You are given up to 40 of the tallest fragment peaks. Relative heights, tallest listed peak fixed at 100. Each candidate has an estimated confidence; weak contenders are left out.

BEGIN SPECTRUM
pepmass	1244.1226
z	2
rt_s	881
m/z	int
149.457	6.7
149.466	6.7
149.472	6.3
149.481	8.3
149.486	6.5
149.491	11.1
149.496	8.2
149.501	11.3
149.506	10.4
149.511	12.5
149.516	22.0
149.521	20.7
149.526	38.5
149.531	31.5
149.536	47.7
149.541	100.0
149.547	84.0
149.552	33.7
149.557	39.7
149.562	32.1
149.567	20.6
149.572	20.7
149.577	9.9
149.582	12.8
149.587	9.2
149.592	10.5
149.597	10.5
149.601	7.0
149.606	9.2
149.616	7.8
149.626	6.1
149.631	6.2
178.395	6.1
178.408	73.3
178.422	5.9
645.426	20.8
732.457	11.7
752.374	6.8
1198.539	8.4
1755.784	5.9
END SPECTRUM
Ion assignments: y3 = 645.426, y4 = 732.457, b5 = 752.374, b9 = 1198.539, b14 = 1755.784
Best match: (+304.21)-SASSDTSEELNSQDSPPK(+304.21) [60%]

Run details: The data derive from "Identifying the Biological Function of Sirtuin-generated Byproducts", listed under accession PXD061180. Biological source: Homo sapiens. The sample: strain: HCT116; material: cell lysate; extract: soluble fraction after 48-58 °C heat gradient; multiplexed treatments: water control, O-acetyl-ADP-ribose, ADP-ribose, nicotinamide, NAD, AMP (1 mM each). The peptides result from digestion with trypsin. Fragment spectra were generated by HCD and measured on Orbitrap Fusion Lumos.